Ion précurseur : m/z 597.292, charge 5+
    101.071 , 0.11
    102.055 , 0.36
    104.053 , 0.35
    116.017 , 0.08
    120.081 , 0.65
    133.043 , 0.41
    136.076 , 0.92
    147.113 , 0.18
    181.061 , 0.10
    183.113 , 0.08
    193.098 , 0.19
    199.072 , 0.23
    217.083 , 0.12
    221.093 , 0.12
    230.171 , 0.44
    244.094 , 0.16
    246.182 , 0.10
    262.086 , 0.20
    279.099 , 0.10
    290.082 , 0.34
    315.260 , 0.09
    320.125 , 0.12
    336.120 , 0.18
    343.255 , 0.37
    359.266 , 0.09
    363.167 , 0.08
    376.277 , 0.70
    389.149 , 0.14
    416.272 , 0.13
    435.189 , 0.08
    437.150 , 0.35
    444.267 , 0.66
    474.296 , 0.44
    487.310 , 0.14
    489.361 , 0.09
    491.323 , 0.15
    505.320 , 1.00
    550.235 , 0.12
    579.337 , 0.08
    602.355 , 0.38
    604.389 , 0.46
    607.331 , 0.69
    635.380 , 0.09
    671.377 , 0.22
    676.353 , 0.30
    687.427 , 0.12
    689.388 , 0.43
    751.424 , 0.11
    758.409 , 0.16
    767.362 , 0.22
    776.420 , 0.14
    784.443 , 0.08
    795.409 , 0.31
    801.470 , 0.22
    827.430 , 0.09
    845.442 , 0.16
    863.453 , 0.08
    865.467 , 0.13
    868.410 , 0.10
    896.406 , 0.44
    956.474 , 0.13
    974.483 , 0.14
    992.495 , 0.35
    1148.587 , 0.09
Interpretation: [TMT6plex]-IMQSSSEVGYDAMAGDFVNM[Oxidation]VEK[TMT6plex]
Assignment confidence: 99%
Modified residues: a TMT 6/10/11-plex tag on the N-terminus, oxidation on M20 and a TMT 6/10/11-plex tag on K23
Calculated mass: 2981.4226 Da
Matched intensity: 66%
Bonds covered: 13 of 22
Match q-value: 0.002
Residues whose order the peaks leave open: V8-G9, Y10-V18
Ions assigned:
101.071	immonium Q
102.055	immonium E
104.053	immonium M
120.081	immonium F
136.076	immonium Y
193.098	internal GY-CO
199.072	internal SE-H2O
217.083	internal SE
221.093	internal GY
230.171	cleaved tag
244.094	internal AGD
262.086	internal NM[Oxidation]
279.099	internal YD
315.260	a1
320.125	internal GDF
336.120	internal GYD
343.255	b1
376.277	y1
389.149	internal DAMA
435.189	internal VGYD
474.296	b2
487.310	y2-H2O
505.320	y2
602.355	b3
604.389	y3
671.377	b4-H2O
687.427	y4-CH4SO
689.388	b4
751.424	y4
758.409	b5-H2O
776.420	b5
801.470	y5-CH4SO
845.442	b6-H2O
863.453	b6
865.467	y5
974.483	b7-H2O
992.495	b7
1148.587	b9

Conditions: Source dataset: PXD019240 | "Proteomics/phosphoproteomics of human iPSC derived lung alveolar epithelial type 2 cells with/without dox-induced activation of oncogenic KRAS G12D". Sample: Homo sapiens. The sample: strain: iPSC line with NKX2-1 GFP and SFTPC tdTomato reporters; material: iPSC-derived alveolar epithelial type 2 cells; genotype: doxycycline-inducible KRAS G12D in AAVS1; extract: whole proteome; tmt mix: doxycycline vs vehicle. Digestion enzyme: trypsin. Tandem mass spectra were obtained on Q Exactive HF-X. Charge deconvolution was applied to those fragments whose charge was readable.